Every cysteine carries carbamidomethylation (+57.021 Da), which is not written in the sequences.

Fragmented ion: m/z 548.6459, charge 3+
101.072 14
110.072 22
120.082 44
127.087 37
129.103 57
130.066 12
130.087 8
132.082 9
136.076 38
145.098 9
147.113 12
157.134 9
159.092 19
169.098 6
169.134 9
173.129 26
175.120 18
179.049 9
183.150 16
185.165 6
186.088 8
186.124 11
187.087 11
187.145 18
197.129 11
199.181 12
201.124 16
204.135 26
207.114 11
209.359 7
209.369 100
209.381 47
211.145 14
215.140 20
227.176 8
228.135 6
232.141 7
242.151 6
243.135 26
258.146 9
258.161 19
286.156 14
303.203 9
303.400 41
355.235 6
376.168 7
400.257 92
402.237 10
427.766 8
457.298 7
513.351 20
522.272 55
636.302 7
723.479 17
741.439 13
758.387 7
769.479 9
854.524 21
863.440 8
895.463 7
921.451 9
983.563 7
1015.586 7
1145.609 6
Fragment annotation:
400.257,y4
129.103,y1-H2O
136.076,Imm-Y
204.135,y2
159.092,Imm-W
258.161,a2
723.479,y7
286.156,b2
101.072,Imm-Q
147.113,y1
186.124,y2-H2O
303.203,y3
921.451,b7
130.087,y1-NH3
1015.586,y9
758.387,b6
Peptide call: VWSQKEYPLIPVGK, almost certain, 99%
Mods: none; Molecular formula: C79H122N18O20; Calculated monoisotopic mass: 1642.9083 Da; Error: +4.6 ppm; Matched intensity: 31%; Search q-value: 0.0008; Organism: Drosophila melanogaster

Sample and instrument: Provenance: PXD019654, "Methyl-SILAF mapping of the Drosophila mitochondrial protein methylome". The specimen is from Drosophila melanogaster. Enzyme: trypsin. Dissociation method: HCD.